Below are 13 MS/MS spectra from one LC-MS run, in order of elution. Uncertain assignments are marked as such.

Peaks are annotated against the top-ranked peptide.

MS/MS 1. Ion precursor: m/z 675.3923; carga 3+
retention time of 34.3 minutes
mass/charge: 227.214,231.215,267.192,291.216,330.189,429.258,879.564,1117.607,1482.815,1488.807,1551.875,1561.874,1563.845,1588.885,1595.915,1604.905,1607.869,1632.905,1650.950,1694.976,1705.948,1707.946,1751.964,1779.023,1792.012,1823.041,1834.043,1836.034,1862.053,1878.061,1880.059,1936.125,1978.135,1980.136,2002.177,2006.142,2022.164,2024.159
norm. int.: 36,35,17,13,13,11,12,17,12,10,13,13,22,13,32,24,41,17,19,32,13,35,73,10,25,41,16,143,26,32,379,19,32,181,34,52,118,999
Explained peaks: 291.22: y1 +K[+144.1021]; 1488.81: y10-NH3; 1792.01: y13-NH3; 2024.16: precursor
Likeliest peptide: [+144.1021]-AVFGEELK[+144.1021]LHLDAK[+144.1021] and a sodium ion in place of a proton (+21.982 Da), position not fixed by the fragments (40%) or [+144.1021]-GGIPRLTGMGVQTALPAAGL (10%)
The evidence is split between these peptides.
Neutral mass: 2023.155 Da

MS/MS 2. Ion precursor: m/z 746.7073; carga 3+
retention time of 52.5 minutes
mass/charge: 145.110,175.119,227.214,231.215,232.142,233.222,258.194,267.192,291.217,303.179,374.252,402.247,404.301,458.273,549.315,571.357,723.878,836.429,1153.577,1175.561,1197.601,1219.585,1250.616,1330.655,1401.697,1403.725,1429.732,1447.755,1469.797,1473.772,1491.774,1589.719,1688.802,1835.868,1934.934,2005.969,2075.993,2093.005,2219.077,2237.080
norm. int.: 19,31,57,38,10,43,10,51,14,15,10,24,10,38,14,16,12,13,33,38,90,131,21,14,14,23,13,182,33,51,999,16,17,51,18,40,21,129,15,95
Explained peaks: 175.12: y1 +R; 836.43: y7; 1250.62: y10 +REE; 1589.72: y13 +SHD; 1688.80: y14 +V; 1835.87: y15 +F; 1934.93: y16 +V; 2005.97: y17 +A; 232.14: b1 +[+144.1021]-S; 303.18: b2 +A; 402.25: b3 +V; 549.32: b4 +F; 1401.70: b11; 374.25: a3; 145.11: intact tag
Likeliest peptide: [+144.1021]-SAVFVSHDREEALQYADR via the M+1 peak (90%)
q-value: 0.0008
Protein match: Fe(3+) ions import ATP-binding protein FbpC (fbpC, Q50966)
Neutral mass: 2237.100 Da (M+1 peak)

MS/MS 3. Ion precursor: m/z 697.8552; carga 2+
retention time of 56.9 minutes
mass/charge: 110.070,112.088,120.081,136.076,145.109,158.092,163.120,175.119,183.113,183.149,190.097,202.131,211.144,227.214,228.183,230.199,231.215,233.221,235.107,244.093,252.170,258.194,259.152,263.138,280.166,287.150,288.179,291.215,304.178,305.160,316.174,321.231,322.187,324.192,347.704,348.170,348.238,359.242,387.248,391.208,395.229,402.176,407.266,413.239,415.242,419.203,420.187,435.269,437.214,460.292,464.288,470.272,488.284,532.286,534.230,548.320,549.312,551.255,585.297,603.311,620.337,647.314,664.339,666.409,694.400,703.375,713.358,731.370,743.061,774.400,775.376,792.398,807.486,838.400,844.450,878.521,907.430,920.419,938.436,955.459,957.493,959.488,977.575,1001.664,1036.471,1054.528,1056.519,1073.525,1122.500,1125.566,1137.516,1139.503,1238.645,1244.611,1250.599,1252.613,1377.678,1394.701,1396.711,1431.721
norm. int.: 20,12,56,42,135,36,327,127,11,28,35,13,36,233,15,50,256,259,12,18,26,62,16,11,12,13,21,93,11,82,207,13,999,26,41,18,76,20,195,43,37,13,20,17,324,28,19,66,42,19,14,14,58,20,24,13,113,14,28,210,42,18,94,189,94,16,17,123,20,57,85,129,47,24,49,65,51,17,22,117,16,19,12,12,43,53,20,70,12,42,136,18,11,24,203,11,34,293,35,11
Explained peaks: 175.12: y1 +R; 322.19: y2 +F; 437.21: y3 +N[+0.9840]; 551.26: y4 +N; 664.34: y5 +L; 792.40: y6 +Q; 907.43: y7 +D; 1036.47: y8 +E; 1137.52: y9 +T; 258.19: b1 +[+144.1021]-L; 359.24: b2 +T; 488.28: b3 +E; 603.31: b4 +D; 731.37: b5 +Q; 844.45: b6 +L; 1073.53: b8 +NN[+0.9840]; 158.09: y1-NH3; 304.18: y2-H2O; 305.16: y2-NH3; 419.20: y3-H2O; 420.19: y3-NH3; 534.23: y4-NH3; 647.31: y5-NH3; 775.38: y6-NH3; 470.27: b3-H2O; 585.30: b4-H2O; 713.36: b5-H2O; 230.20: a1; 460.29: a3; 703.38: a5; 1394.70: precursor; 112.09: imm. R-NH3; 120.08: imm. F; 145.11: intact tag
Likeliest peptide: [+144.1021]-LTEDQLNN[+0.9840]FR (99%)
Error: -0.1 ppm
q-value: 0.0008
Neutral mass: 1393.696 Da

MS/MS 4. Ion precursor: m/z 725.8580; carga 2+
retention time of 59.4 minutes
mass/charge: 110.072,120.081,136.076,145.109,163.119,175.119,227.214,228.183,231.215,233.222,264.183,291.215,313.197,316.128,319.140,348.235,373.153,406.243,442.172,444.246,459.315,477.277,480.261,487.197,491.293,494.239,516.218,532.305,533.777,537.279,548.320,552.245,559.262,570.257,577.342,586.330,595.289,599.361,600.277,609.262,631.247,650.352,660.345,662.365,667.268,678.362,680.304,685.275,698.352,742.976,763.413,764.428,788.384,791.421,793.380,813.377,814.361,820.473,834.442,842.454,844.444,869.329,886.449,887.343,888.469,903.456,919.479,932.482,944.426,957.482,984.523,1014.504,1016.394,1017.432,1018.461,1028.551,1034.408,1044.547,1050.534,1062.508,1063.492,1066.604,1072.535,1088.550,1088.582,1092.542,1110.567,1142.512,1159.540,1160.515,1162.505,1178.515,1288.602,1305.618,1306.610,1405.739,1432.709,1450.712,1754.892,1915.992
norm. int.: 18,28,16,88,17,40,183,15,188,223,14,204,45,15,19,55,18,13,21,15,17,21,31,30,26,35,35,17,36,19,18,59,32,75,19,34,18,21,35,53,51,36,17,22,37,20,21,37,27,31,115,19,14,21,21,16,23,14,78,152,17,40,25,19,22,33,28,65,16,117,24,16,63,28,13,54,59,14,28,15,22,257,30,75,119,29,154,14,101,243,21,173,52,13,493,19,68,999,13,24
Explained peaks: 291.22: y1 +K[+144.1021]; 559.26: y3 +MD[+21.9819]; 842.45: y6 +ALV; 957.48: y7 +D; 1159.54: y9 +SD; 494.24: b3 +[+144.1021]-FSD; 609.26: b4 +D; 680.30: b5 +A; 793.38: b6 +L; 1160.52: b9 +VMD[+21.9819]; 1142.51: b9-H2O; 264.18: a1; 1450.71: precursor; 120.08: imm. F; 145.11: intact tag
Likeliest peptide: [+144.1021]-FSDDALVMDK[+144.1021] with a sodium ion in place of a proton (+21.982 Da); the site is not settled (90%)
Neutral mass: 1449.701 Da

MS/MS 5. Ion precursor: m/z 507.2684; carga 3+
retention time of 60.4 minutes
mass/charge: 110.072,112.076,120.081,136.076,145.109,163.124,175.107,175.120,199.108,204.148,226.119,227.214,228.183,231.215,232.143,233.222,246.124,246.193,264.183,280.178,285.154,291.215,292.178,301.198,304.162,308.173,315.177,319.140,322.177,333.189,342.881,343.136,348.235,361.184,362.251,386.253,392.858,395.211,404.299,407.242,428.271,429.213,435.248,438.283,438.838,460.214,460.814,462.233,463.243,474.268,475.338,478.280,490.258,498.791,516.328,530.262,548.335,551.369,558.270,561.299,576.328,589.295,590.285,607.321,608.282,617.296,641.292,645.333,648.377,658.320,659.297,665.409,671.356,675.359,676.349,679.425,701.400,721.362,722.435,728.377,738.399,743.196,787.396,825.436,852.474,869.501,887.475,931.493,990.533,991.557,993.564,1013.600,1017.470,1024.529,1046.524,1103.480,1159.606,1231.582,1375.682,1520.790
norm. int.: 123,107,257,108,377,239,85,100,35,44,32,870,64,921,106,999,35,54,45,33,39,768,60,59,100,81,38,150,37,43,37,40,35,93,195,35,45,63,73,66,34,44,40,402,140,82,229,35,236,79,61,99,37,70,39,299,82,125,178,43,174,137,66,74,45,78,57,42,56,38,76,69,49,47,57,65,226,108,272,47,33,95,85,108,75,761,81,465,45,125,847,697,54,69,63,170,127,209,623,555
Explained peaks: 291.22: y1 +K[+144.1021]; 362.25: y2 +A; 475.34: y3 +L; 679.43: y5 +GF; 931.49: y7 +TE[+21.9819]; 1046.52: y8 +D; 1159.61: y9 +L; 232.14: b1 +[+144.1021]-S; 361.18: b2 +E; 474.27: b3 +L; 589.30: b4 +D; 204.15: a1; 333.19: a2; 561.30: a4; 120.08: imm. F; 145.11: intact tag
Likeliest peptide: [+144.1021]-SELDTEGFLAK[+144.1021] with a sodium ion in place of a proton (+21.982 Da); the site is not settled (90%)
Neutral mass: 1518.783 Da

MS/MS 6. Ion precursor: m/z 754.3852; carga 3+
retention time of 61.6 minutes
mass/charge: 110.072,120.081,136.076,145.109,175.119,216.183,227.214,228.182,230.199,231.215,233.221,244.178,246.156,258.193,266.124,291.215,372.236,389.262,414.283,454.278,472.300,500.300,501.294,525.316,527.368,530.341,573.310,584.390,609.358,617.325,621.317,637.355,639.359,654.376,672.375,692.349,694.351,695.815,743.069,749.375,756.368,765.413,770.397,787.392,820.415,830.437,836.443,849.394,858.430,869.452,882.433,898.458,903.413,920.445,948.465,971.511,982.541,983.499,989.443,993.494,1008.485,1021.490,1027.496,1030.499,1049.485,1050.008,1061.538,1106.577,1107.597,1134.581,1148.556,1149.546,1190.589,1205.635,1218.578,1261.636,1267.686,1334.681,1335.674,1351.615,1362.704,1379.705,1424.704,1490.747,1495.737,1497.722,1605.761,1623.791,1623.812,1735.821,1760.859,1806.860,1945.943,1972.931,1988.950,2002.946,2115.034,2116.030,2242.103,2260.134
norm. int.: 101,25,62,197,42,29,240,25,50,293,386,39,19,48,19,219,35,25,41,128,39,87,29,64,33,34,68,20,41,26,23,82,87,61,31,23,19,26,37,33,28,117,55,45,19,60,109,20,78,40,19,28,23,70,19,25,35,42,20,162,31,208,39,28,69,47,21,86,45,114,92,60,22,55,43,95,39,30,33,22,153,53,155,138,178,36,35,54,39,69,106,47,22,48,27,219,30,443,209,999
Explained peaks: 175.12: y1 +R; 573.31: y5; 672.38: y6 +V; 244.18: b1 +[+144.1021]-V; 414.28: b3 +IG; 527.37: b4 +L; 584.39: b5 +G; 983.50: y9-CH4SO; 1424.70: b14-NH3; 216.18: a1; 2260.13: precursor; 145.11: intact tag
Likeliest peptide: [+144.1021]-VIGLGGGGC[+57.0215]NAINNM[+15.9949]VANNVR via the M+1 peak (60%)
Neutral mass: 2260.134 Da (M+1 peak)

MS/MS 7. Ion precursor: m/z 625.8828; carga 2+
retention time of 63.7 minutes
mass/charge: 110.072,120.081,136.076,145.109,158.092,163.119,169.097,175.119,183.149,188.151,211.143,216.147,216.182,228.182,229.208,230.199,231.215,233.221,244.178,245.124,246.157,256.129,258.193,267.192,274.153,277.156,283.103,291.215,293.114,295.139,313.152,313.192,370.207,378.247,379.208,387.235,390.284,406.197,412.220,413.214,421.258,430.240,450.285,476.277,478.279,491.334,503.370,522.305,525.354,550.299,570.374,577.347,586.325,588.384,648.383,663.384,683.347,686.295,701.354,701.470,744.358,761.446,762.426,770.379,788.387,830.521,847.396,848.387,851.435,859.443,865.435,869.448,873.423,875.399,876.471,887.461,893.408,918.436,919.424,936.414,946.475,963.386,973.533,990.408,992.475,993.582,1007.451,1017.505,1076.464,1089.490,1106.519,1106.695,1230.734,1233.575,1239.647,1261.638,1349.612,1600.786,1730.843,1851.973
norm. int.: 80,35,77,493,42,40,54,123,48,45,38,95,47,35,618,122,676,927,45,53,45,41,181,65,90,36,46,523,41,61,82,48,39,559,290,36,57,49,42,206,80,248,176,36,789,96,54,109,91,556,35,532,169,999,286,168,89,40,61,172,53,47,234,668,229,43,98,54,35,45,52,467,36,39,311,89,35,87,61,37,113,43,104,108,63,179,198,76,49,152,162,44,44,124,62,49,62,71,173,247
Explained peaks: 291.22: y1 +K[+144.1021]; 378.25: y2 +S; 491.33: y3 +I; 588.38: y4 +P; 701.47: y5 +L; 830.52: y6 +E; 993.58: y7 +Y; 258.19: b1 +[+144.1021]-L; 421.26: b2 +Y; 550.30: b3 +E; 663.38: b4 +L; 570.37: y4-H2O; 230.20: a1; 522.31: a3; 406.20: internal YEL; 136.08: imm. Y; 145.11: intact tag
Likeliest peptide: [+144.1021]-LYELPISK[+144.1021] (99%)
Error: -1.2 ppm
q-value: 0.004
Neutral mass: 1249.751 Da

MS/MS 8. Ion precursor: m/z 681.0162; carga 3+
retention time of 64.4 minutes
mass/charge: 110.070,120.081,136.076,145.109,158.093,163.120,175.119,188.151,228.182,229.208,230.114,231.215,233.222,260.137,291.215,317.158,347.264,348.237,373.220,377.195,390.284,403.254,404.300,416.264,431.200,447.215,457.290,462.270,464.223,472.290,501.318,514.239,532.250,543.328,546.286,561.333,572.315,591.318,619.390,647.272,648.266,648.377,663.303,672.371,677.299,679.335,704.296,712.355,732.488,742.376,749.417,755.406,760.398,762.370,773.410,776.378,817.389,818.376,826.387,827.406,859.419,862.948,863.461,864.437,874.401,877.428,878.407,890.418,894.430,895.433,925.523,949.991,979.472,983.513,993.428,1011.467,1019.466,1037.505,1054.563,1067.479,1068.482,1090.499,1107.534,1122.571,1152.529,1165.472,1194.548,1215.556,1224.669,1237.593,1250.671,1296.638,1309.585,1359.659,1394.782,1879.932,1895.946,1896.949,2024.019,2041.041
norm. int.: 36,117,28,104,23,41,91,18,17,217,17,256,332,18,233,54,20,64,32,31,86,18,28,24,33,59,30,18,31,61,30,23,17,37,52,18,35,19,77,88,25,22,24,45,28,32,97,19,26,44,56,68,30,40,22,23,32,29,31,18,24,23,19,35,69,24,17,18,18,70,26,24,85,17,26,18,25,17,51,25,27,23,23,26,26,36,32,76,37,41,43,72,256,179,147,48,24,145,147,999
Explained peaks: 291.22: y1 +K[+144.1021]; 390.28: y2 +V; 619.39: y4 +TQ; 983.51: y7 +ND[+21.9819]I; 1054.56: y8 +A; 1224.67: y10 +GL; 1394.78: y12 +GI; 755.41: y13++ +D; 862.95: y15++ +NT; 317.16: b2 +[+144.1021]-GD; 431.20: b3 +N; 532.25: b4 +T; 647.27: b5 +D; 704.30: b6 +G; 817.39: b7 +I; 874.40: b8 +G; 1309.59: b12; 501.32: y3-NH3; 514.24: b4-H2O; 2041.04: precursor; 145.11: intact tag
Likeliest peptide: [+144.1021]-GDNTDGIGLANDITQVK[+144.1021] with a sodium ion in place of a proton (+21.982 Da) (unlocalised) (90%)
Protein match: Shikimate dehydrogenase (NADP(+)) (aroE, P95361)
Neutral mass: 2040.027 Da

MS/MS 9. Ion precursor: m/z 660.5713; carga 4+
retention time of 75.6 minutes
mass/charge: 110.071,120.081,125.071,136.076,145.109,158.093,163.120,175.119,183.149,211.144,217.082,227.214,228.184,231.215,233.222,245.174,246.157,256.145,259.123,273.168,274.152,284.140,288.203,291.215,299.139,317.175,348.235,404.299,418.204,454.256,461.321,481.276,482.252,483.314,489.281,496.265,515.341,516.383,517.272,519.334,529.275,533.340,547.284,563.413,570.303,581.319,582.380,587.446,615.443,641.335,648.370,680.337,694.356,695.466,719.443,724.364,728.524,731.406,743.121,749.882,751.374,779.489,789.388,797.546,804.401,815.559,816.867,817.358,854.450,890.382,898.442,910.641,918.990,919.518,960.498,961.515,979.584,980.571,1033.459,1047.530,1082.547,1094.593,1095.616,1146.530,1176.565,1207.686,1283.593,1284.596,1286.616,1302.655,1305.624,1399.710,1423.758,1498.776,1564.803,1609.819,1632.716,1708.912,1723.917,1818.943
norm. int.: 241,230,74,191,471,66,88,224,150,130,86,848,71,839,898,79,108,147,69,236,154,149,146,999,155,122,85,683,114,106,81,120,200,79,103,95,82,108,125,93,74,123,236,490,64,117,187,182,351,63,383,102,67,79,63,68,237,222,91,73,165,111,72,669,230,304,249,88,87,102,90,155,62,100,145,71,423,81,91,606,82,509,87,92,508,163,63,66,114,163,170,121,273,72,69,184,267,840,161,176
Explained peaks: 291.22: y1 +K[+144.1021]; 404.30: y2 +I; 533.34: y3 +E; 648.37: y4 +D; 274.15: b1 +[+144.1021]-E; 482.25: b3 +AH; 581.32: b4 +V; 1033.46: b7 +YC[+57.0215]E; 1146.53: b8 +L; 1283.59: b9 +H; 1632.72: b12 +SFD; 816.87: b12++; 890.38: b13++ +M[+15.9949]; 246.16: a1; 454.26: a3; 110.07: imm. H; 120.08: imm. F; 136.08: imm. Y; 145.11: intact tag; 1284.60: b9 M+1
Likeliest peptide: [+144.1021]-EAHVYC[+57.0215]ELHSFDM[+15.9949]PLDEIK[+144.1021] via the M+2 peak (99%)
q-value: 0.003
Protein match: GMP synthase [glutamine-hydrolyzing] (guaA, Q5F4X9)
Neutral mass: 2638.256 Da (M+2 peak)

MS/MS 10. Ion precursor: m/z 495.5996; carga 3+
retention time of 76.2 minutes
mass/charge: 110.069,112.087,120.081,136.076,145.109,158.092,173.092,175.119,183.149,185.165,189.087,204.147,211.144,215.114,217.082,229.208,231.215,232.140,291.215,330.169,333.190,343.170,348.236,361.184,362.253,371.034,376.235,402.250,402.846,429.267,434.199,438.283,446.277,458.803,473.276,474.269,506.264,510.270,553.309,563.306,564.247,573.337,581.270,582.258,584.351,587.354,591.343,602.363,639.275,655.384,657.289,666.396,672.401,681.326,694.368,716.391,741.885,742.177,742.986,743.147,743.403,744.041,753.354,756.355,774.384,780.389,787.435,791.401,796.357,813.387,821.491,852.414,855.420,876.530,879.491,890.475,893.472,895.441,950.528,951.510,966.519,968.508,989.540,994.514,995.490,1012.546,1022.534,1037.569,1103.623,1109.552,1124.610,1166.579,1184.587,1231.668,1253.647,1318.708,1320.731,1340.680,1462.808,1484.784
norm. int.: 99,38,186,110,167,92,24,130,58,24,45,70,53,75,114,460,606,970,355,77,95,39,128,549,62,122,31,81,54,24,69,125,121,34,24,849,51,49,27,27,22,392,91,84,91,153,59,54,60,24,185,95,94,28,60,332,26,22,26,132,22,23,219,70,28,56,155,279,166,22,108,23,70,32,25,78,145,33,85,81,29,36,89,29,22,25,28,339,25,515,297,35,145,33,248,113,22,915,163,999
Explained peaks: no ion series assigned
Likeliest peptide: no confident match
Neutral mass: 1483.777 Da

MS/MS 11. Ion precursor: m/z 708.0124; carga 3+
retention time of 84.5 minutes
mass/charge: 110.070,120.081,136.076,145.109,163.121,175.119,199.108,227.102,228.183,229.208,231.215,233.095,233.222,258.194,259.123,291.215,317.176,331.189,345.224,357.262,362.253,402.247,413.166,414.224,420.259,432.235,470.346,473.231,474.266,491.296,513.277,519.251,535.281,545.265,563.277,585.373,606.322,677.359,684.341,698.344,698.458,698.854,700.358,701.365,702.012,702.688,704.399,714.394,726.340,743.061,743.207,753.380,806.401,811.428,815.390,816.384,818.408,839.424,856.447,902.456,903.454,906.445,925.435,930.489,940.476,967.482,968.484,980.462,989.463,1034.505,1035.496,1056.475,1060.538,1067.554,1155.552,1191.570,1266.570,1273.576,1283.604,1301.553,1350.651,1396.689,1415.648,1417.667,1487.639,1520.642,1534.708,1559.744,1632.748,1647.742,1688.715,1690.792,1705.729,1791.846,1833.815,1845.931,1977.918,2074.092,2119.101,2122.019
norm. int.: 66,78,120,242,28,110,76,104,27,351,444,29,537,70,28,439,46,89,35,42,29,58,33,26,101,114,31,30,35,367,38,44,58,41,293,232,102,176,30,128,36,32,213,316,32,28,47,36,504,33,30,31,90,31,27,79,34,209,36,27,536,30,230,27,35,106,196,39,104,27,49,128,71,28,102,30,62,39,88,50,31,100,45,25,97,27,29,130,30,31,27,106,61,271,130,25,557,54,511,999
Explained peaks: 291.22: y1 +K[+144.1021]; 420.26: y2 +E; 491.30: y3 +A; 606.32: y4 +D; 677.36: y5 +A; 925.44: y7 +PE[+21.9819]; 1056.48: y8 +M; 1155.55: y9 +V; 1283.60: y10 +Q; 1396.69: y11 +I; 698.85: y11++; 1559.74: y12 +Y; 1690.79: y13 +M; 1791.85: y14 +T; 331.19: b1 +[+144.1021]-W; 432.24: b2 +T; 563.28: b3 +M; 726.34: b4 +Y; 839.42: b5 +I; 967.48: b6 +Q; 402.25: y2-H2O; 474.27: y3-NH3; 1266.57: y10-NH3; 414.22: b2-H2O; 545.27: b3-H2O; 535.28: a3; 698.34: a4; 811.43: a5; 702.01: precursor-H2O+++; 2122.02: precursor; 136.08: imm. Y; 145.11: intact tag
Likeliest peptide: [+144.1021]-WTMYIQVMPEADAEK[+144.1021], carrying a sodium ion in place of a proton (+21.982 Da) at an undetermined site (90%)
Protein match: Catalase (NGO_1767, Q5F601)
Neutral mass: 2121.015 Da

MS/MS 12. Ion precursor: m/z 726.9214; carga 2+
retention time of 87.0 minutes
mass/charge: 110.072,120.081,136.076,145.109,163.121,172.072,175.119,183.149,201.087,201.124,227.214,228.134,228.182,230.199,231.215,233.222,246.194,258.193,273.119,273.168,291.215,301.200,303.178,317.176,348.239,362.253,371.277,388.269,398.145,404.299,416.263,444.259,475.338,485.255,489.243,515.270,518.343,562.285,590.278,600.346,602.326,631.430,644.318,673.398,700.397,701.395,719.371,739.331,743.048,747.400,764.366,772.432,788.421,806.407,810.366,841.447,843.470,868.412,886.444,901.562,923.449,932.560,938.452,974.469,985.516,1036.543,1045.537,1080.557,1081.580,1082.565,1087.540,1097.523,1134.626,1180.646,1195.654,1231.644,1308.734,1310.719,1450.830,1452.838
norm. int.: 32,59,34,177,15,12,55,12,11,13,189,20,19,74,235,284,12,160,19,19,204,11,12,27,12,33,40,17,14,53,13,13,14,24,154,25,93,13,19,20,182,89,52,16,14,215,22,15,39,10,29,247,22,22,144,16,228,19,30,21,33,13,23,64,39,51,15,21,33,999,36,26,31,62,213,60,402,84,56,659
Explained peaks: 291.22: y1 +K[+144.1021]; 362.25: y2 +A; 644.32: y4 +E[+21.9819]M; 886.44: y6 +LE; 985.52: y7 +V; 1082.57: y8 +P; 1195.65: y9 +I; 258.19: b1 +[+144.1021]-L; 371.28: b2 +I; 230.20: a1; 1452.84: precursor; 590.28: internal PVLEE[+21.9819]; 145.11: intact tag
Likeliest peptide: [+144.1021]-LIPVLEEMAK[+144.1021] and a sodium ion in place of a proton (+21.982 Da), position not fixed by the fragments (90%)
Protein match: Dihydroorotase (pyrC, Q5F9Y1)
Neutral mass: 1451.828 Da

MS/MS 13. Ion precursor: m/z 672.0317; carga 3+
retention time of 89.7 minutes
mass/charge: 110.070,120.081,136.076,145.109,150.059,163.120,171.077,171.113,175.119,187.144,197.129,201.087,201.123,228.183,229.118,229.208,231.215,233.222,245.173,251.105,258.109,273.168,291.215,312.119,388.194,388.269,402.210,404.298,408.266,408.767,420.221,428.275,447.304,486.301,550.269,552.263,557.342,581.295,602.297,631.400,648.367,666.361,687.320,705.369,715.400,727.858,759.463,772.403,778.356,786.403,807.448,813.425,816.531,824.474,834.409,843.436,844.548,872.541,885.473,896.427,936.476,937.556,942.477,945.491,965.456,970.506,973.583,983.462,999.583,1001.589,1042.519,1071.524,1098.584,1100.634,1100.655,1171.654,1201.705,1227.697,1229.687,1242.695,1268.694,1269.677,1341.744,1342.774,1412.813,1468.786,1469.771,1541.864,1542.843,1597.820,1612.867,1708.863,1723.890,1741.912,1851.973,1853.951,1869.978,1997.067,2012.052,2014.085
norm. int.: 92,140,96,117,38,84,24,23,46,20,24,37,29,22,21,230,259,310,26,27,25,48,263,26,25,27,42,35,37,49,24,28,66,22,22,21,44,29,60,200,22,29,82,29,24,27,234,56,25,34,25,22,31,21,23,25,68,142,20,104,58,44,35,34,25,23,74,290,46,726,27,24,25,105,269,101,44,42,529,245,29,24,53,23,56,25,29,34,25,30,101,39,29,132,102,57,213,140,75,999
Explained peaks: no ion series assigned
Likeliest peptide: unknown
Neutral mass: 2013.073 Da

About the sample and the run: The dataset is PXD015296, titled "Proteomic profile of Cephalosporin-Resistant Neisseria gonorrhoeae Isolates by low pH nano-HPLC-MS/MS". The sample is from Neisseria gonorrhoeae. Recorded for this sample: material: cells; medium: GC agar; time: 20 h growth; extract: whole-cell lysate, tryptic peptides; itraq channels: reference strain ATCC 49226 (114) and three cephalosporin-resistant clinical isolates (115, 116, 117). The enzyme used for digestion was trypsin. MS instrument: Q Exactive.